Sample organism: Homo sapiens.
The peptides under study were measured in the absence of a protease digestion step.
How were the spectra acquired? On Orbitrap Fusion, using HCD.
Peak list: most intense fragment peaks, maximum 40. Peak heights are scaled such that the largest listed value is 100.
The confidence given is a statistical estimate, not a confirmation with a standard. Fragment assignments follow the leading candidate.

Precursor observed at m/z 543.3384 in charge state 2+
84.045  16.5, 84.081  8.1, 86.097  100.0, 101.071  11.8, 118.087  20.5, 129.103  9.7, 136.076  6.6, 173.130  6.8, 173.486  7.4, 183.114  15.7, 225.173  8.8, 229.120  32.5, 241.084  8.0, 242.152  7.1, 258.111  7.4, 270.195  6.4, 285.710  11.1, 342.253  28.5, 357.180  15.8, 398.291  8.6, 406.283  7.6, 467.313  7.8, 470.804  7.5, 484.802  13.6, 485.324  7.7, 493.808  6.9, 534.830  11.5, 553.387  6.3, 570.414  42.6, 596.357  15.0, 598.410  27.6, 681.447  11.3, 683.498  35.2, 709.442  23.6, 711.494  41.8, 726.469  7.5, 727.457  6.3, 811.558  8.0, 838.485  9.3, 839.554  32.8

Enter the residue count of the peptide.
It contains 9 residues.

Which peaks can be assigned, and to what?
y1 at 118.087, b2 at 270.195, b3 at 398.291, b4 at 485.324, b5 at 598.410, b6 at 711.494, b7 at 839.554, b8++ at 484.802, y2-H2O at 229.120, y3-H2O at 357.180, b4-H2O at 467.313, a5 at 570.414, a6 at 683.498, a7 at 811.558, prec-NH3++ at 534.830, int(IQ) at 242.152, int(QE) at 258.111, immonium E-H2O at 84.045, immonium K-NH3 at 84.081, immonium L/I at 86.097, immonium Q at 101.071

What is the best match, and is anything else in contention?
* RLKSIIQEV, 95%

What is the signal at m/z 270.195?
m/z 270.195 is b2: the first 2 residues (RL), charge 1+.